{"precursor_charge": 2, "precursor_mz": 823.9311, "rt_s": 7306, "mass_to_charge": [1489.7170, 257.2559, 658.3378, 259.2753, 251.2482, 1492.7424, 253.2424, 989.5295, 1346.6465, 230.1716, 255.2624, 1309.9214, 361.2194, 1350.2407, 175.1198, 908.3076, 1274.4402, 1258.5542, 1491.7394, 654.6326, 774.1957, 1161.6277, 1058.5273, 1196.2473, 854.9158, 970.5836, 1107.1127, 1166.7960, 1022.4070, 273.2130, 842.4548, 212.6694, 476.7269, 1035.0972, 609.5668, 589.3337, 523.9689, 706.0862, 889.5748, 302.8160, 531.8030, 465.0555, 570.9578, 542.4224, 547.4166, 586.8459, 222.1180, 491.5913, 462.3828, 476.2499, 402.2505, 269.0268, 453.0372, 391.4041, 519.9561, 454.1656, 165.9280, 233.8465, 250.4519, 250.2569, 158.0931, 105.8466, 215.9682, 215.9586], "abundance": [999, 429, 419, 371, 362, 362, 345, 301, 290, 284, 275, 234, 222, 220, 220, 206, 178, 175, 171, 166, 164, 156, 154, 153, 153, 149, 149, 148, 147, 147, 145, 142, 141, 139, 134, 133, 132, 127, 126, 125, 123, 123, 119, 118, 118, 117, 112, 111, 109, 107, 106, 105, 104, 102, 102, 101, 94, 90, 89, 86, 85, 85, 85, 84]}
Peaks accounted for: 175.1198 y1 | 361.2194 y3 | 476.2499 y4 | 589.3337 y5 | 989.5295 y9 | 1346.6465 y12 | 658.3378 b4 | 842.4548 b6 | 1058.5273 b8 | 158.0931 y1-NH3 | 273.2130 a1 | 230.1716 whole tag
Match: (tmt)-ANQDLASELDSVR
Posterior probability: 99%
Mods: a TMT 6/10/11-plex tag on the N-terminus
Elemental formula: C65[13C]4H116N19[15N]O26
Error: +0.1 ppm
Share of listed intensity explained: 22%
Protein match: Uncharacterized protein (MGAL_10B048308, A0A8B6EZ72)
Location: 534-546
Taxon: Mytilus galloprovincialis
Order taken from the database: N2-D4, L5-A6, S7-E8, S11-V12

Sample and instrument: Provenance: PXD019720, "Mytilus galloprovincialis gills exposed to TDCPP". Material from Mytilus galloprovincialis was analysed. Conditions of this sample: run type: fraction series; material: gills; mixed conditions: control, solvent control (acetone) and TDCPP 10 µg/L at 7 and 28 days; extract: high pH reversed-phase peptide fraction; fraction: fraction 1. Proteolytic enzyme: trypsin. Acquired on LTQ Orbitrap Elite.